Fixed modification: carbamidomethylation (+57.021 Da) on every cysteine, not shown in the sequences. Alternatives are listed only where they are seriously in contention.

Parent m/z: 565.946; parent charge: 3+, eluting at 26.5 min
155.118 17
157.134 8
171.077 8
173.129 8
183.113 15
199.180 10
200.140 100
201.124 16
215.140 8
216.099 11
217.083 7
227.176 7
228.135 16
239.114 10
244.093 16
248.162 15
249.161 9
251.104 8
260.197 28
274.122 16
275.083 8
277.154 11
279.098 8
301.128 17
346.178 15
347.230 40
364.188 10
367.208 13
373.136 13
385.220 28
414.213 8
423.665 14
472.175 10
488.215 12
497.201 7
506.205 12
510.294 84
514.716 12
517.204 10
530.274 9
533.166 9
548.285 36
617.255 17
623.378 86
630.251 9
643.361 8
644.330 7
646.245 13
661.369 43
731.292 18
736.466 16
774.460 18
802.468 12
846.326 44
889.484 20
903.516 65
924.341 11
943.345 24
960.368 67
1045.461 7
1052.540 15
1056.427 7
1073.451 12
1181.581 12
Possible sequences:
  TDRDENDNIIYSLK - 99%
Mods: none; Elemental formula: C71H114N20O28; Theoretical neutral mass: 1694.8111 Da; Cleavages seen: 10 of 13; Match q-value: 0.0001; Neutral mass: 1694.816 Da; Order not shown by the fragments: T1-D2, R3-D4, L13-K14
Peak assignments:
155.118 17 unknown
157.134 8 unknown
171.077 8 unknown
173.129 8 unknown
183.113 15 unknown
199.180 10 unknown
200.140 100 unknown
201.124 16 unknown
215.140 8 unknown
216.099 11 unknown
217.083 7 b2
227.176 7 unknown
228.135 16 unknown
239.114 10 unknown
244.093 16 unknown
248.162 15 unknown
249.161 9 unknown
251.104 8 unknown
260.197 28 y2
274.122 16 unknown
275.083 8 unknown
277.154 11 unknown
279.098 8 unknown
301.128 17 unknown
346.178 15 int(IYS-H2O)
347.230 40 y3
364.188 10 int(IYS)
367.208 13 unknown
373.136 13 unknown
385.220 28 unknown
414.213 8 unknown
423.665 14 b7++
472.175 10 b8-NH3++
488.215 12 b4
497.201 7 unknown
506.205 12 unknown
510.294 84 y4
514.716 12 unknown
517.204 10 unknown
530.274 9 unknown
533.166 9 unknown
548.285 36 unknown
617.255 17 b5
623.378 86 y5
630.251 9 unknown
643.361 8 unknown
644.330 7 unknown
646.245 13 unknown
661.369 43 unknown
731.292 18 b6
736.466 16 y6
774.460 18 unknown
802.468 12 unknown
846.326 44 b7
889.484 20 unknown
903.516 65 unknown
924.341 11 unknown
943.345 24 b8-NH3
960.368 67 b8
1045.461 7 a9
1052.540 15 unknown
1056.427 7 b9-NH3
1073.451 12 b9
1181.581 12 unknown
Probably co-isolated: LCNEEYDILYHTK [z=3] - 248.162 is y2, 274.122 is b2, 385.220 is y3, 548.285 is y4, 661.369 is y5, 889.484 is y7, 924.341 is b7, 1052.540 is y8, 1181.581 is y9

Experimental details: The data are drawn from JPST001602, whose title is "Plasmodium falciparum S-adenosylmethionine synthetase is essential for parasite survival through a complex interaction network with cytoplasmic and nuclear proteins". Sample conditions: organism: Plasmodium falciparum; strain: NF54; extract: streptavidin pull-down of biotinylated proteins; method: nanoLC-MS/MS Orbitrap Exploris 480 DDA positive mode. Digestion was done with trypsin. Dissociation method: HCD.